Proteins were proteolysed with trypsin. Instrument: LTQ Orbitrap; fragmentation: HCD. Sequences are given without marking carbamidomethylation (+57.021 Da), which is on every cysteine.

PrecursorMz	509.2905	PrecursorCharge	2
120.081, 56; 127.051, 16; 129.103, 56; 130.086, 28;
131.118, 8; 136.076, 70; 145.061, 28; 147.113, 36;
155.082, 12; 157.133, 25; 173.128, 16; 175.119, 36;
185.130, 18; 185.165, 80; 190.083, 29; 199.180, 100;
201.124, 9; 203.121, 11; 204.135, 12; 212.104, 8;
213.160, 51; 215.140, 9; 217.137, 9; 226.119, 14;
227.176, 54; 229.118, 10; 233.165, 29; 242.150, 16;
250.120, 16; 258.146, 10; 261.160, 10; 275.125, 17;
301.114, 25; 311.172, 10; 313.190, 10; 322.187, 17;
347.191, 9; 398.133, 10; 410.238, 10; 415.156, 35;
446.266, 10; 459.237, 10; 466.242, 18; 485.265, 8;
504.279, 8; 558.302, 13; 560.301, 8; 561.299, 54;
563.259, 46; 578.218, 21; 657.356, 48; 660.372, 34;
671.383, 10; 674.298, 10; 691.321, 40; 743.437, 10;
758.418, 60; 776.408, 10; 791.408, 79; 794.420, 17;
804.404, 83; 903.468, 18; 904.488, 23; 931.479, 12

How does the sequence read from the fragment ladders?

Precursor at m/z 509.2905 and 2+, hence neutral mass 1016.566 Da.

y ions: C-terminus first, starting mass water plus a proton (19.018):
y1 147.113: +128.095 = K
y2 204.135: +57.022 = G
y ion 504.279: +300.144 = residues not identified by this step
y ion 561.299: +57.020 = G
y ion 660.372: +99.073 = V
y ion 791.408: +131.036 = M
y ion 904.488: +113.080 = L/I
Final y -> MH+: 113.09 = L/I

Reading, N- to C-terminus: LLMVG<300.144>GK (unresolved stretches are given as masses). L is written for L/I.

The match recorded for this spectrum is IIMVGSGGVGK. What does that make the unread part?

300.144: SGGV, 300.143 by calculation
Calculated mass 1016.569 Da; observed 1016.566 Da.

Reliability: near certain, 99%
Fragment assignments:
129.103  y1-18
130.086  y1-17
147.113  y1
199.180  a2
204.135  y2
227.176  b2
504.279  y6
561.299  y7
660.372  y8
791.408  y9
904.488  y10